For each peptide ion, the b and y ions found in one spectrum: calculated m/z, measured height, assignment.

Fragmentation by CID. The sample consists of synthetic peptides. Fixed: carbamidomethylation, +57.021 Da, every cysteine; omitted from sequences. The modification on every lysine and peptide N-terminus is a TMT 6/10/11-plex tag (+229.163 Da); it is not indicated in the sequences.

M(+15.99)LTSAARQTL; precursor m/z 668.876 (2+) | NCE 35
```
<233.15, 54> (y2)
<330.20, 54> (y6(2+))
<361.21, 107> (y3)
<373.71, 36> (y7(2+))
<377.21, 357> (b1)
<488.78, 839> (b7(2+))
<490.29, 286> (b2)
<517.31, 232> (y4)
<552.81, 428> (b8(2+))
<588.35, 214> (y5)
<591.34, 268> (b3)
<603.33, 857> (b9(2+))
<659.38, 1000> (y6)
<678.37, 71> (b4)
<746.42, 625> (y7)
<749.41, 375> (b5)
<820.44, 322> (b6)
<847.46, 589> (y8)
<960.55, 786> (y9)
<976.54, 54> (b7)
<1104.60, 36> (b8)
```

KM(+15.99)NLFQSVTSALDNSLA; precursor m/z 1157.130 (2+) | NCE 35
```
<587.43, 80> (b1)
<632.33, 10> (y6)
<703.36, 80> (y7)
<711.91, 110> (b8(2+))
<734.46, 20> (b2)
<762.44, 150> (b9(2+))
<790.39, 30> (y8)
<805.95, 100> (b10(2+))
<841.47, 230> (b11(2+))
<848.51, 50> (b3)
<891.44, 40> (y9)
<898.01, 240> (b12(2+))
<955.53, 1000> (b13(2+))
<961.59, 90> (b4)
<990.51, 30> (y10)
<1012.55, 400> (b14(2+))
<1056.06, 320> (b15(2+))
<1077.54, 20> (y11)
<1108.66, 140> (b5)
<1112.61, 310> (b16(2+))
<1205.60, 10> (y12)
<1236.72, 120> (b6)
<1323.75, 80> (b7)
<1352.67, 10> (y13)
<1422.82, 180> (b8)
<1523.87, 100> (b9)
<1610.90, 50> (b10)
<1681.93, 60> (b11)
<1795.02, 30> (b12)
<1910.05, 10> (b13)
```

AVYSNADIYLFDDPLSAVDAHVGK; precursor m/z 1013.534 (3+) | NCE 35
```
<301.21, 20> (b1)
<335.22, 80> (y4(2+))
<370.73, 160> (y5(2+))
<376.28, 170> (y1)
<400.28, 100> (b2)
<428.25, 90> (y6(2+))
<433.30, 830> (y2)
<477.78, 60> (y7(2+))
<513.30, 80> (y8(2+))
<532.37, 680> (y3)
<556.82, 150> (y9(2+))
<563.34, 140> (b3)
<613.36, 150> (y10(2+))
<650.37, 70> (b4)
<661.89, 1000> (y11(2+))
<669.42, 560> (y4)
<719.40, 480> (y12(2+))
<740.46, 440> (y5)
<764.41, 100> (b5)
<776.91, 70> (y13(2+))
<835.45, 120> (b6)
<850.45, 180> (y14(2+))
<855.49, 660> (y6)
<906.99, 300> (y15(2+))
<950.48, 700> (b7)
<954.56, 490> (y7)
<988.52, 190> (y16(2+))
<1025.59, 230> (y8)
<1045.06, 180> (y17(2+))
<1063.56, 650> (b8)
<1102.58, 40> (y18(2+))
<1112.63, 360> (y9)
<1138.09, 60> (y19(2+))
<1195.12, 30> (y20(2+))
<1225.71, 140> (y10)
<1226.63, 600> (b9)
<1238.63, 30> (y21(2+))
<1254.12, 570> (b21(2+))
<1303.65, 660> (b22(2+))
<1320.16, 150> (y22(2+))
<1322.76, 420> (y11)
<1332.16, 160> (b23(2+))
<1339.71, 380> (b10)
<1369.70, 90> (y23(2+))
<1437.79, 100> (y12)
<1486.78, 180> (b11)
<1552.82, 180> (y13)
<1601.80, 300> (b12)
<1699.89, 130> (y14)
<1716.83, 760> (b13)
<1812.97, 40> (y15)
<1813.88, 20> (b14)
<1926.97, 40> (b15)
```

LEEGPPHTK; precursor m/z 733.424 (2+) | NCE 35
```
<343.25, 210> (b1)
<356.22, 20> (y4(2+))
<376.28, 300> (y1)
<404.75, 40> (y5(2+))
<433.26, 40> (y6(2+))
<472.30, 600> (b2)
<477.32, 470> (y2)
<495.27, 40> (b7(2+))
<545.79, 50> (b8(2+))
<562.30, 30> (y8(2+))
<601.34, 870> (b3)
<614.38, 290> (y3)
<658.36, 720> (b4)
<711.44, 590> (y4)
<755.41, 120> (b5)
<808.49, 520> (y5)
<852.47, 30> (b6)
<865.51, 1000> (y6)
<989.53, 340> (b7)
<994.55, 270> (y7)
<1090.57, 120> (b8)
<1123.59, 230> (y8)
```

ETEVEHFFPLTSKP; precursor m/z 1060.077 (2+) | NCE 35
```
<359.21, 40> (b1)
<460.26, 30> (b2)
<473.33, 50> (y2)
<560.36, 60> (y3)
<589.30, 210> (b3)
<624.81, 20> (b8(2+))
<661.41, 100> (y4)
<688.37, 180> (b4)
<729.88, 10> (b10(2+))
<774.49, 50> (y5)
<780.40, 20> (b11(2+))
<817.41, 460> (b5)
<823.92, 20> (b12(2+))
<830.45, 10> (y12(2+))
<871.55, 550> (y6)
<880.97, 50> (y13(2+))
<954.47, 370> (b6)
<1002.55, 1000> (b13(2+))
<1018.61, 380> (y7)
<1101.54, 350> (b7)
<1165.68, 190> (y8)
<1248.61, 440> (b8)
<1302.74, 230> (y9)
<1345.66, 10> (b9)
<1431.78, 100> (y10)
<1458.75, 50> (b10)
<1530.85, 60> (y11)
<1559.79, 10> (b11)
<1646.83, 20> (b12)
<1659.89, 10> (y12)
<1760.94, 30> (y13)
```

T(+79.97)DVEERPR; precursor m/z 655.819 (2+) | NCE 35
```
<272.17, 250> (y2)
<279.16, 30> (y4(2+))
<343.68, 30> (y5(2+))
<393.22, 30> (y6(2+))
<411.18, 230> (b1)
<428.27, 780> (y3)
<450.73, 30> (y7(2+))
<520.24, 60> (b6(2+))
<526.21, 670> (b2)
<557.32, 930> (y4)
<568.76, 100> (b7(2+))
<625.28, 700> (b3)
<686.36, 150> (y5)
<754.32, 630> (b4)
<785.43, 1000> (y6)
<883.36, 440> (b5)
<900.45, 450> (y7)
<1039.47, 160> (b6)
<1136.52, 30> (b7)
```